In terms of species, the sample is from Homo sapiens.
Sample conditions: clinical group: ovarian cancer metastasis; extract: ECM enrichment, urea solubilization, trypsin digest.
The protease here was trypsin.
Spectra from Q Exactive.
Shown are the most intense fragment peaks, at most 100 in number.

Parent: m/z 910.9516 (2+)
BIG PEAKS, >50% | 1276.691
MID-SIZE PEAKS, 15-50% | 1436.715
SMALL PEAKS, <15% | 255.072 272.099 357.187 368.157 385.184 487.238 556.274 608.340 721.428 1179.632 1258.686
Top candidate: [Carbamyl]-NNLC[Carbamidomethyl]PSGSNIISNLFK
Confidence: less likely
Next best: none in contention
Observed mass: 1819.889 Da
Annotation: 255.072 -> b2-NH3 | 272.099 -> b2 | 357.187 -> a3 | 368.157 -> b3-NH3 | 385.184 -> b3 | 556.274 -> int(PSGSNI) | 608.340 -> y5 | 721.428 -> y6 | 1179.632 -> y11 | 1258.686 -> y12-H2O | 1276.691 -> y12 | 1436.715 -> y13